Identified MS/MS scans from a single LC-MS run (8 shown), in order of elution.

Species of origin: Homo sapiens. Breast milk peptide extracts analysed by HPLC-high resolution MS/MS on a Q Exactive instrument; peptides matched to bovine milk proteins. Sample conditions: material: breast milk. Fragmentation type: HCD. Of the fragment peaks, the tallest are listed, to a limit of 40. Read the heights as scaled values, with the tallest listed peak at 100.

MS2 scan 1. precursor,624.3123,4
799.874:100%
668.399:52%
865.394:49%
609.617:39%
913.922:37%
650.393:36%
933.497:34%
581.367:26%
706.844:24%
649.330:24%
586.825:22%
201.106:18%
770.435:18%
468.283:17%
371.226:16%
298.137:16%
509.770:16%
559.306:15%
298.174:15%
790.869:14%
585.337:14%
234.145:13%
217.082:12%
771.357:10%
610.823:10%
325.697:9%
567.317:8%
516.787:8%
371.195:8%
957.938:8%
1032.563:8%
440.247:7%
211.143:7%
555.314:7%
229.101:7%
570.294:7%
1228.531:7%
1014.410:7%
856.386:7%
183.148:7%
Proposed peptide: KEIPLSPMGEDSAPRDADTLHSK
Assignment confidence: 99%
Chemical formula: C105H172N30O38S
Neutral mass: 2493.220 Da
Ions assigned: int. IP-CO = 183.148 | int. PM-CO = 201.106 | int. IP = 211.143 | int. DT = 217.082 | int. PM = 229.101 | y(2) = 234.145 | int. PLS = 298.174 | b(6)-H2O++ = 325.697 | b(3) = 371.226 | b(4) = 468.283 | y(10)++ = 570.294 | b(5) = 581.367 | y(5) = 585.337 | y(17)+++ = 609.617 | y(12)++ = 649.330 | b(6)-H2O = 650.393 | b(6) = 668.399 | y(13)++ = 706.844 | y(14)++ = 771.357 | y(15)-H2O++ = 790.869 | y(15)++ = 799.874 | y(16)-H2O++ = 856.386 | y(16)++ = 865.394 | y(17)++ = 913.922

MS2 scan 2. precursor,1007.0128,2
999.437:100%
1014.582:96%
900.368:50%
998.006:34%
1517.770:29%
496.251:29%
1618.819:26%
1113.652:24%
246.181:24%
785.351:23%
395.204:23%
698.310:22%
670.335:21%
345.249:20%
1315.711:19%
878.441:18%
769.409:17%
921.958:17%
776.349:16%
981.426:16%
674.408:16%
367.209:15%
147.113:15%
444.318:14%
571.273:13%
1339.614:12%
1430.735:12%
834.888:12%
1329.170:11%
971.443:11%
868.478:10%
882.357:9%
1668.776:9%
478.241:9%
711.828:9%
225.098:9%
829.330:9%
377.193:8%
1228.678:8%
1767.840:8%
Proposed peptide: VASHTSDSDVPSGVTEVVVK
Assignment confidence: 99%
Chemical formula: C85H141N23O33
Neutral mass: 2012.011 Da
Ions assigned: y(1) = 147.113 | int. SH = 225.098 | y(2) = 246.181 | y(3) = 345.249 | a(4) = 367.209 | b(4)-H2O = 377.193 | b(4) = 395.204 | y(4) = 444.318 | b(5)-H2O = 478.241 | b(5) = 496.251 | int. PSGVTE = 571.273 | y(6) = 674.408 | b(7) = 698.310 | b(15)-H2O++ = 711.828 | b(16)-H2O++ = 776.349 | b(17)++ = 834.888 | y(17)++ = 878.441 | b(9)-H2O = 882.357 | b(9) = 900.368 | y(18)++ = 921.958 | a(10) = 971.443 | b(10)-H2O = 981.426 | precursor-H2O++ = 998.006 | b(10) = 999.437 | y(10) = 1014.582 | y(11) = 1113.652 | y(12) = 1228.678 | y(13) = 1315.711 | b(14) = 1339.614 | y(14) = 1430.735 | y(15) = 1517.770 | y(16) = 1618.819 | b(17) = 1668.776 | b(18) = 1767.840

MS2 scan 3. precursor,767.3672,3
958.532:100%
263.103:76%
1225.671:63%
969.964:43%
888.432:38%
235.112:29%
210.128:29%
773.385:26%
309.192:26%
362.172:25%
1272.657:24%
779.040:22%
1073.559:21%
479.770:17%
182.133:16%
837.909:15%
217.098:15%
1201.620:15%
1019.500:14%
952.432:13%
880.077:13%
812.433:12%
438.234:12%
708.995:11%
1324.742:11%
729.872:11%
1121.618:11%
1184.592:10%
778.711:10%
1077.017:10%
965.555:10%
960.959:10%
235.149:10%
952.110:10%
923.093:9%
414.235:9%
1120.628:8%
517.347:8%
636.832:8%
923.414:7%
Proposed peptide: FDVYTESWAQDPSQENKKK
Assignment confidence: 99%
Chemical formula: C102H150N26O35
Neutral mass: 2299.080 Da
Ions assigned: b(2) = 263.103 | b(3) = 362.172 | y(8)++ = 479.770 | y(4) = 517.347 | y(11)++ = 636.832 | y(12)++ = 729.872 | y(13)++ = 773.385 | y(14)++ = 837.909 | y(15)++ = 888.432 | y(8) = 958.532 | y(16)-H2O++ = 960.959 | y(16)++ = 969.964 | y(17)++ = 1019.500 | y(9) = 1073.559 | y(18)++ = 1077.017 | y(10)-NH3 = 1184.592 | y(10) = 1201.620 | y(11) = 1272.657

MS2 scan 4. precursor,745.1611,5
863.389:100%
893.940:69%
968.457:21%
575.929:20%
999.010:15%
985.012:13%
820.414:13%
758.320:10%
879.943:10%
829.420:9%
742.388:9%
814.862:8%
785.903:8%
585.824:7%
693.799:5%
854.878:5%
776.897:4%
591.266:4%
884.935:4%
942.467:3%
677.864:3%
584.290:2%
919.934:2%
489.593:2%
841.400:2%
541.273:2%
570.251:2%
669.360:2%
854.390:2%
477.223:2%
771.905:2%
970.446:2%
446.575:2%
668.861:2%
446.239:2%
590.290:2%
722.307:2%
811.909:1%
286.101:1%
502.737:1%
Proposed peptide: LRYPERLQNPSESSEPIPLESREEYMNGMNR
Assignment confidence: 90%
Chemical formula: C157H249N47O54S2
Neutral mass: 3720.769 Da
Ions assigned: y(4) = 477.223 | y(14)+++ = 575.929 | b(9)++ = 585.824 | y(5) = 591.266 | b(11)-H2O++ = 668.861 | b(11)-H2O++ isotope = 669.360 | b(11)++ = 677.864 | y(11)++ = 693.799 | y(6) = 722.307 | b(12)++ = 742.388 | y(12)++ = 758.320 | b(13)-H2O++ = 776.897 | b(13)++ = 785.903 | y(13)++ = 814.862 | b(14)-H2O++ = 820.414 | b(14)++ = 829.420 | y(14)-H2O++ = 854.390 | y(14)-NH3++ = 854.878 | y(14)++ = 863.389 | b(15)-H2O++ = 884.935 | b(15)++ = 893.940 | y(15)++ = 919.934 | b(16)++ = 942.467 | y(16)++ = 968.457 | b(17)++ = 999.010

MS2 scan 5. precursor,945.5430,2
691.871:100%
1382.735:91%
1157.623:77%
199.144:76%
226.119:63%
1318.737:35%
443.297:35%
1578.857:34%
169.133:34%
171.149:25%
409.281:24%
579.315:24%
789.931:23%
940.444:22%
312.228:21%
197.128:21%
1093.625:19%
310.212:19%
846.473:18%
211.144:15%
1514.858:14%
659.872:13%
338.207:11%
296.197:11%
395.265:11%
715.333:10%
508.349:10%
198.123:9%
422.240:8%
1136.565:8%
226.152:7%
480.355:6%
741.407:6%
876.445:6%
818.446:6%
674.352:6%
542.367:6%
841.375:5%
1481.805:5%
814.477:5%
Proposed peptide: VVLPVPQPEIM(ox)EVPKAK
Assignment confidence: 99%
Chemical formula: C87H148N20O24S
Neutral mass: 1889.071 Da
Ions assigned: int. PV-CO = 169.133 | a(2) = 171.149 | int. PV = 197.128 | int. PQ-CO = 198.123 | b(2) = 199.144 | int. LP = 211.144 | int. PQ = 226.119 | int. VLP = 310.212 | b(3) = 312.228 | b(4) = 409.281 | int. PVPQ = 422.240 | y(4) = 443.297 | a(5) = 480.355 | b(5) = 508.349 | y(5) = 542.367 | y(10)++ = 579.315 | y(12)-CH4SO++ = 659.872 | y(12)++ = 691.871 | int. PEIM(ox)EV = 715.333 | y(13)++ = 741.407 | y(14)++ = 789.931 | y(15)-CH4SO++ = 814.477 | y(7) = 818.446 | y(15)++ = 846.473 | y(10)-CH4SO = 1093.625 | y(10) = 1157.623 | y(12)-CH4SO = 1318.737 | y(12) = 1382.735 | y(13) = 1481.805 | y(14)-CH4SO = 1514.858 | y(14) = 1578.857

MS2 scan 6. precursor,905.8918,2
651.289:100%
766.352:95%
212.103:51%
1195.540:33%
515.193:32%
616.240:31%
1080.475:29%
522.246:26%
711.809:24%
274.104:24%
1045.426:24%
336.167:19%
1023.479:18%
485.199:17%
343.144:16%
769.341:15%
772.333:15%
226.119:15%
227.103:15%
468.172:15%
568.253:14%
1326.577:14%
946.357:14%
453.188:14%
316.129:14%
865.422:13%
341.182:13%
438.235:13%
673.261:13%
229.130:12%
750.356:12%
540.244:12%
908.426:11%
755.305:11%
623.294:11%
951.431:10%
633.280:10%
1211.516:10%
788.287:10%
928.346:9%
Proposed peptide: TGDPNMGDSAVPTHWEP
Assignment confidence: 99%
Chemical formula: C77H111N21O28S
Neutral mass: 1809.769 Da
Ions assigned: int. PN = 212.103 | y(2)-H2O = 227.103 | b(3) = 274.104 | int. WE = 316.129 | int. PTH = 336.167 | int. PNM = 343.144 | int. HWE = 453.188 | b(5)-NH3 = 468.172 | b(5) = 485.199 | int. PNMGD = 515.193 | int. PTHW = 522.246 | y(4) = 568.253 | b(6) = 616.240 | y(5)-H2O = 651.289 | b(7) = 673.261 | y(13)-H2O++ = 711.809 | y(6) = 766.352 | y(14)++ = 769.341 | b(8) = 788.287 | y(7) = 865.422 | b(10)-H2O = 928.346 | b(10) = 946.357 | b(11) = 1045.426 | y(11) = 1195.540 | y(12) = 1326.577

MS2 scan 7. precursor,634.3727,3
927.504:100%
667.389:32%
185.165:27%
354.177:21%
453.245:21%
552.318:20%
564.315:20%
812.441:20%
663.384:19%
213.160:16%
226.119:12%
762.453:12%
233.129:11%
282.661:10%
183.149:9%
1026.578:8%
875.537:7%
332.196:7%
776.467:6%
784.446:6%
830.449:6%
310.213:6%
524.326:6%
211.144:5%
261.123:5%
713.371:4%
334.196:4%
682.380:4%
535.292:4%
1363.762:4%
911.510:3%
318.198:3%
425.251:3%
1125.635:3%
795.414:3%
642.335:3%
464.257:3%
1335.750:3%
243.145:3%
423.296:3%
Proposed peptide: VLPIPQQVVPYPQRAVP
Assignment confidence: 99%
Chemical formula: C90H145N23O22
Neutral mass: 1900.096 Da
Ions assigned: int. LP-CO = 183.149 | a(2) = 185.165 | int. LP = 211.144 | b(2) = 213.160 | int. PQ = 226.119 | int. PY-CO = 233.129 | int. PY = 261.123 | b(3) = 310.213 | y(6)++ = 334.196 | int. PQQ = 354.177 | b(4) = 423.296 | y(4)-NH3 = 425.251 | int. PQQV = 453.245 | y(8)++ = 464.257 | int. PQQVV = 552.318 | int. PIPQQ = 564.315 | int. PYPQR = 642.335 | int. PIPQQV = 663.384 | y(6) = 667.389 | int. PYPQRA = 713.371 | b(7) = 776.467 | y(7) = 830.449 | b(8) = 875.537 | y(8) = 927.504 | y(9) = 1026.578 | y(10) = 1125.635

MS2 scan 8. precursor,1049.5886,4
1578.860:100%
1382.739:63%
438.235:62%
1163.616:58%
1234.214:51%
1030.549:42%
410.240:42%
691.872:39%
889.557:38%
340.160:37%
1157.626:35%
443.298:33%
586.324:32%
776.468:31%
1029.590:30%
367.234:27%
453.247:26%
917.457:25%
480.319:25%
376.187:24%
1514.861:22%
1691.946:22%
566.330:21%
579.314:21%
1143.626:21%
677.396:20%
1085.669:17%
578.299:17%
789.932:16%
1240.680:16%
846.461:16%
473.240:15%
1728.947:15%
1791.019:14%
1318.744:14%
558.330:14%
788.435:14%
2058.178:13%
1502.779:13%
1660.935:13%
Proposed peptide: FVEPIPYGFLPQNILPLAQPAVVLPVPQPEIM(ox)EVPKAK
Assignment confidence: 90%
Chemical formula: C201H316N44O51S
Neutral mass: 4194.325 Da
Ions assigned: int. PQN = 340.160 | int. PAVV = 367.234 | b(3) = 376.187 | int. PLAQ = 410.240 | y(4) = 443.298 | int. LPQN = 453.247 | b(4) = 473.240 | int. PAVVL = 480.319 | a(5) = 558.330 | int. PQNIL = 566.330 | int. PYGFL = 578.299 | y(10)++ = 579.314 | b(5) = 586.324 | y(12)++ = 691.872 | y(14)++ = 789.932 | y(19)++ = 1029.590 | y(10) = 1157.626 | b(10) = 1163.616 | y(23)++ = 1234.214 | y(12)-CH4SO = 1318.744 | y(12) = 1382.739 | b(13) = 1502.779 | y(14)-CH4SO = 1514.861 | y(14) = 1578.860 | y(15) = 1691.946 | b(15) = 1728.947 | y(16) = 1791.019 | y(19) = 2058.178